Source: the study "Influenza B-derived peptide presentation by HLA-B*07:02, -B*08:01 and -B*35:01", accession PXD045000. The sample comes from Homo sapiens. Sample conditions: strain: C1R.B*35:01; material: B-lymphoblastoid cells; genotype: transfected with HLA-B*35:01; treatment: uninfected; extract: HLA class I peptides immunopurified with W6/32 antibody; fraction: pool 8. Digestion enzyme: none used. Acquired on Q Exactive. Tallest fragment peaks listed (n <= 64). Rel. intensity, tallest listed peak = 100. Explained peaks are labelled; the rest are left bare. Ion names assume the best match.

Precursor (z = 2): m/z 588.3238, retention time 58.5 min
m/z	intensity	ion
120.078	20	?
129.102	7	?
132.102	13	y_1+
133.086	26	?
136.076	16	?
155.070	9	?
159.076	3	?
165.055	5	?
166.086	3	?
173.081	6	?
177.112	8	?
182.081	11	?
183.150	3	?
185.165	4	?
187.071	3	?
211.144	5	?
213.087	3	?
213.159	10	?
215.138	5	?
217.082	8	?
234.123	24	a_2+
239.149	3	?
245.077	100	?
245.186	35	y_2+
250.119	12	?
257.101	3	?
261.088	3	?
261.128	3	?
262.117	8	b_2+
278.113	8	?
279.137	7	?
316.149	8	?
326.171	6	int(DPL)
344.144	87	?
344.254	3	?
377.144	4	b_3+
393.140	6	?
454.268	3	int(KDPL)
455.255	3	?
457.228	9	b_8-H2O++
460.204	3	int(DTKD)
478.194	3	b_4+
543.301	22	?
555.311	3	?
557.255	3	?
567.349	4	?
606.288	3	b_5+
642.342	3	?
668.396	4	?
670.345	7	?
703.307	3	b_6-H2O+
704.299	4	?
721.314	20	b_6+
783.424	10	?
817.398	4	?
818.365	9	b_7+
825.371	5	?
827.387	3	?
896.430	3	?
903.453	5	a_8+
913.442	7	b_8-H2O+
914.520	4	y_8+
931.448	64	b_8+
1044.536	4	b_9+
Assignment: NFDTKDPLIL
Confidence: high, 99%
Mods: none
Chemical formula: C54H86N12O17
Monoisotopic mass: 1174.6234 Da
Bond coverage: 8 of 9
From protein: Exportin-5 (XPO5, Q9HAV4)
Position in protein: 540-549
Organism: Homo sapiens